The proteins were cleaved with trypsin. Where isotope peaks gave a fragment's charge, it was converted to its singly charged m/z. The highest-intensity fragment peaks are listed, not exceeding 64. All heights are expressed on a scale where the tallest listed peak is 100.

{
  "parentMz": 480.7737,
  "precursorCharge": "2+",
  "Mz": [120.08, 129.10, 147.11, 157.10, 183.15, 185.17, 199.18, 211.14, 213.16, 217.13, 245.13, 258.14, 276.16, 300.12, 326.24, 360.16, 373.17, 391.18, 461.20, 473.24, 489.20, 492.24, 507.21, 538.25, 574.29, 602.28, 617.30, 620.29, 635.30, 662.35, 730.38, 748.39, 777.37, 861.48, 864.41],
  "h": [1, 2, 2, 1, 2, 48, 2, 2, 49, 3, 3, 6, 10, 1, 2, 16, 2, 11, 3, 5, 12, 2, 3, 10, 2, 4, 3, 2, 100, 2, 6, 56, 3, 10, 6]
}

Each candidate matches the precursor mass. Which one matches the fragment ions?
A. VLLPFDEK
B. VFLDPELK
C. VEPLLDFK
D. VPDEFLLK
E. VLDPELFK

Selected: A, VLLPFDEK. Matching b and y ions: 9 for A, 2 for B, 2 for C, 2 for D and 4 for E.

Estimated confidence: very high
Fragment assignments:
m/z 120.08: immonium F
m/z 129.10: y1-H2O
m/z 147.11: y1
m/z 183.15: internal LP-CO
m/z 185.17: a2
m/z 211.14: internal LP
m/z 213.16: b2
m/z 217.13: internal PF-CO
m/z 245.13: internal PF
m/z 258.14: y2-H2O
m/z 276.16: y2
m/z 326.24: b3
m/z 360.16: internal PFD
m/z 373.17: y3-H2O
m/z 391.18: y3
m/z 473.24: internal LPFD
m/z 489.20: internal PFDE
m/z 538.25: y4
m/z 617.30: y5-H2O
m/z 635.30: y5
m/z 730.38: y6-H2O
m/z 748.39: y6
m/z 861.48: y7